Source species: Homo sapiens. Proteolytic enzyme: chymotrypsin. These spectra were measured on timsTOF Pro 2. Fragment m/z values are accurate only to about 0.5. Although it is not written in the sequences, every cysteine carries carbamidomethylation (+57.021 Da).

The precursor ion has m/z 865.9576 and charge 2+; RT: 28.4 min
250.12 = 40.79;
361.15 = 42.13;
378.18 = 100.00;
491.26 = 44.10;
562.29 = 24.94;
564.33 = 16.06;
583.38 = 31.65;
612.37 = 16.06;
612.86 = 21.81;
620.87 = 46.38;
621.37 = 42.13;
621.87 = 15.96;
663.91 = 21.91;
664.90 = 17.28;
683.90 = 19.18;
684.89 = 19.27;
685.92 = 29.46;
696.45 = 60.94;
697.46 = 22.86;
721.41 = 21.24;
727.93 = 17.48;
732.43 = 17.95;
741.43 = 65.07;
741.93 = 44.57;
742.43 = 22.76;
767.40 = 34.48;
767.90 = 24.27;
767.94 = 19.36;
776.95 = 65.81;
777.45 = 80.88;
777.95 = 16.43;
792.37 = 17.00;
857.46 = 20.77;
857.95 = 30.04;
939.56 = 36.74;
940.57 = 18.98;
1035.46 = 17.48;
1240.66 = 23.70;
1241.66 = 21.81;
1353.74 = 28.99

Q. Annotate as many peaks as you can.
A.
250.12: y2
361.15: y3-NH3
378.18: y3
491.26: y4
562.29: y5
583.38: b5
620.87: b12^2
696.45: b6
697.46: b6 iso1
741.43: b14^2
776.95: b15^2
792.37: y7
939.56: b9
940.57: b9 iso1
1035.46: y10
1240.66: b12
1241.66: b12 iso1
1353.74: b13

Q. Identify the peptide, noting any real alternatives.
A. LKVNQIGSVTEAIQAC
Confidence: 99%
Not ruled out: none

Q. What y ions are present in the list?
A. y2, y3, y4, y5, y7 and y10.

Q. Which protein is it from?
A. Gamma-enolase (ENO2, P09104), residues 342 to 357.